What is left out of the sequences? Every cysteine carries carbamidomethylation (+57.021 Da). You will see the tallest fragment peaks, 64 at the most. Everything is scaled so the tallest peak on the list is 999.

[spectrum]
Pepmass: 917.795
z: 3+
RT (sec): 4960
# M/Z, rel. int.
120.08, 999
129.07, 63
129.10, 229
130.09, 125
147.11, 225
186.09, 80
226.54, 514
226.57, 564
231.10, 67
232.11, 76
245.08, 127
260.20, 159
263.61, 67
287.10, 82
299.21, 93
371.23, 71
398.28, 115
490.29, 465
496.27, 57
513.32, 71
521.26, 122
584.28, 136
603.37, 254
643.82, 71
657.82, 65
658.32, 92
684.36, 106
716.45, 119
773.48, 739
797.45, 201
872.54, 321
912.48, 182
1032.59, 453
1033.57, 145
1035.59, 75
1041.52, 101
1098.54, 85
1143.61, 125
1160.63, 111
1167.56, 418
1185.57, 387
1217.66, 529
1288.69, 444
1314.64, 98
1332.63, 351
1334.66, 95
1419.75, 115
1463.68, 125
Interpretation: KAVVDGNIDEGSFMAGQCVGLITEIK
Confidence: 0.99
Modifications: only the fixed ones
Molecular formula: C118H195N31O40S2
Theoretical neutral mass: 2750.3619 Da
Explained intensity: 84%
Backbone bonds with an ion: 20 of 25
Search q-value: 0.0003
Measured neutral mass: 2750.363 Da
Fragment matches: 120.08 [imm(F)]; 129.07 [AG internal]; 129.10 [y1-H2O+]; 130.09 [y1-NH3+]; 147.11 [y1+]; 186.09 [GQ internal]; 231.10 [TE internal]; 245.08 [DE internal]; 260.20 [y2+]; 287.10 [DGN internal]; 299.21 [b3+]; 371.23 [y3-H2O+]; 398.28 [b4+]; 490.29 [y4+]; 496.27 [b5-NH3+]; 521.26 [b10++]; 584.28 [b12-H2O++]; 603.37 [y5+]; 657.82 [b13-H2O++]; 658.32 [b13-NH3++]; 684.36 [b7+]; 716.45 [y6+]; 773.48 [y7+]; 797.45 [b8+]; 872.54 [y8+]; 912.48 [b9+]; 1032.59 [y9+]; 1041.52 [b10+]; 1098.54 [b11+]; 1143.61 [y10-NH3+]; 1160.63 [y10+]; 1167.56 [b12-H2O+]; 1185.57 [b12+]; 1217.66 [y11+]; 1288.69 [y12+]; 1314.64 [b13-H2O+]; 1332.63 [b13+]; 1419.75 [y13+]; 1463.68 [b14+]

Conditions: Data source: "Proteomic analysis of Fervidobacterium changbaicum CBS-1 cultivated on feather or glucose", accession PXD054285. The material is from Fervidobacterium changbaicum. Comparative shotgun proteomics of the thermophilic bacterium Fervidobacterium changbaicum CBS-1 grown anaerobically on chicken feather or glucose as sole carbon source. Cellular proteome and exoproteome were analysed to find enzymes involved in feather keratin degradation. Bead-beating protein extraction, short SDS-PAGE migration, single band excision, cysteine alkylation, trypsin digestion; Exploris 480 data-dependent acquisition, label-free spectral counting. The sample: strain: CBS-1; genome: CP026721. The digestion used trypsin. MS used: Orbitrap Exploris 480.